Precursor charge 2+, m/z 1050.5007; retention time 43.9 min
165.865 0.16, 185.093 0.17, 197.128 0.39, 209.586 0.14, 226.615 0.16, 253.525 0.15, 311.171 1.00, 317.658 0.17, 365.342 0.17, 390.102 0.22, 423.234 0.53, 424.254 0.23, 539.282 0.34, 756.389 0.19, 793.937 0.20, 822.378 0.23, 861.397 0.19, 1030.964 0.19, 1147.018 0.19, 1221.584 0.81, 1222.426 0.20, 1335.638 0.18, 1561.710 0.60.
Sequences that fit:
1. [Delta:H(2)C(2)]-LGNIDPENPNNASSIDFTR | low
What each peak is: 423.23 [y3], 1221.58 [y11], 1561.71 [y14], 197.13 [b2], 311.17 [b3], 424.25 [b4], 539.28 [b5]

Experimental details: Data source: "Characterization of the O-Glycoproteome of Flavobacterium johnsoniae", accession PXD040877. The biological source of the sample is Flavobacterium johnsoniae UW101. Sample details: strain: UW101; extract: SDS-PAGE gel bands, trypsin digest. Proteins were cut into peptides with trypsin. The instrument used was Orbitrap Fusion Lumos.